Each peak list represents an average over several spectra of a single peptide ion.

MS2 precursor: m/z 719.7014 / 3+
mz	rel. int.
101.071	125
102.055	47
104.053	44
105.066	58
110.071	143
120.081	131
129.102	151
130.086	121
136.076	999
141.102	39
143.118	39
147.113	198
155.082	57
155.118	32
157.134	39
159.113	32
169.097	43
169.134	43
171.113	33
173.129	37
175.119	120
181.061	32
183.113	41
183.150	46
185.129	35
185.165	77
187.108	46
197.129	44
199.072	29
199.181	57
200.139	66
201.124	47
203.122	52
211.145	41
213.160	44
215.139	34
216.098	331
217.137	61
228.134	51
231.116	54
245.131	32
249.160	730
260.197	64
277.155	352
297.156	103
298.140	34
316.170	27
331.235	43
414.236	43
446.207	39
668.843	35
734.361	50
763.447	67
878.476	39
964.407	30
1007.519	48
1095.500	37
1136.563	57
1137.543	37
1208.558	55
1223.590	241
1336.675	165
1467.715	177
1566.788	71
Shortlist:
* YLVSQVMLSEEDRFEALK | 99%
Calculated mass: 2156.0824 Da
Cleavages seen: 12 of 17
Taxon: Escherichia coli
Order taken from the database: Y1-L2, V3-Q5, R13-E15
Peak identities: 136.076 (Imm-Y), 249.160 (a2), 277.155 (b2), 216.098 (int SQ), 1223.590 (y10), 147.113 (y1), 1467.715 (y12), 1336.675 (y11), 129.102 (y1-H2O), 120.081 (Imm-F), 101.071 (Imm-Q), 130.086 (y1-NH3), 185.165 (int LV-CO), 1566.788 (y13), 763.447 (y6), 200.139 (int QV-CO), 260.197 (y2), 217.137 (int ML-CO), 1136.563 (y9), 231.116 (int VM), 203.122 (int VM-CO), 228.134 (int QV), 734.361 (y12++), 1007.519 (y8), 201.124 (int LS), 102.055 (Imm-E), 187.108 (int VS), 213.160 (int LV), 104.053 (Imm-M), 169.097 (int VS-H2O), 414.236 (int VSQV), 331.235 (y3), 183.113 (int LS-H2O), 878.476 (y7), 157.134 (int AL-CO), 446.207 (int SQVM), 173.129 (int LS-CO), 668.843 (y11++), 185.129 (int AL), 159.113 (int VS-CO), 245.131 (int ML)

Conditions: This sample is of Escherichia coli origin. Fragmented using HCD.